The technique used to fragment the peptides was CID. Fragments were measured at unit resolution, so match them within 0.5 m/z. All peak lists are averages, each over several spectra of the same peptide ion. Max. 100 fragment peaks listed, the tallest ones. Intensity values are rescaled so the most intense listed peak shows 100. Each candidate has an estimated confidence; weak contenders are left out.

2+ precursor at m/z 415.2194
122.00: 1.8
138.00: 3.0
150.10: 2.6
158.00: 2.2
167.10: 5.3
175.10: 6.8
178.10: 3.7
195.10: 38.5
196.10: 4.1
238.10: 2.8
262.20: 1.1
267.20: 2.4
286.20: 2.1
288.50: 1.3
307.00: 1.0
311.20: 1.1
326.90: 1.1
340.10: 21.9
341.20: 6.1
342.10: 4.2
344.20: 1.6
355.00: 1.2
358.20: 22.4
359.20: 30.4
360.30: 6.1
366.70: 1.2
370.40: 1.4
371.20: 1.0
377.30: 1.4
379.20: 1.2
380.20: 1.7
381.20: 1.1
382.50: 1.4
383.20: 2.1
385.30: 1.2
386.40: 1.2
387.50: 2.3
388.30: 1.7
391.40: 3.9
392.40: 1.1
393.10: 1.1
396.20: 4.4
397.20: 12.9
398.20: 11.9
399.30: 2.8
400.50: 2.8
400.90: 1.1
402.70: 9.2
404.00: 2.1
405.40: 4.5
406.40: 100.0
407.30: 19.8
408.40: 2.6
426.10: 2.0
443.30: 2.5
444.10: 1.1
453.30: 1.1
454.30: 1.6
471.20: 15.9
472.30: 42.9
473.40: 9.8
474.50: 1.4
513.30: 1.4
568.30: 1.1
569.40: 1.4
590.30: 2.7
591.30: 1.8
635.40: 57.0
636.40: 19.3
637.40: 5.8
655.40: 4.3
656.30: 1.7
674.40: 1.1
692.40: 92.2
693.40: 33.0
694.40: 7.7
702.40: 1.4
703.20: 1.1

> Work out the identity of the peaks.
- y1, 175.10
- y3, 359.20
- y4, 472.30
- y5, 635.40
- y6, 692.40
- b2, 195.10
- b3, 358.20
- b4, 471.20
- b6, 655.40
- b3-H2O, 340.10
- a2, 167.10
- a4, 443.30
- precursor-H2O++, 406.40
- y3 M+1, 360.30
- y4 M+1, 473.40
- y5 M+1, 636.40
- b6 M+1, 656.30
- y6 M+1, 693.40

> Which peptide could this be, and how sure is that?
HGYLPSR (confidence 99%)

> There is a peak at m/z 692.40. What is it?
What appears at m/z 692.40 is y6, namely the last 6 residues (GYLPSR), charge 1+.

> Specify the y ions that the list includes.
y1, y3, y4, y5 and y6.

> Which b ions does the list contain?
b2, b3, b4 and b6.

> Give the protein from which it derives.
Pyruvate dehydrogenase E1 component (aceE, P0AFG8), residues 460 to 466.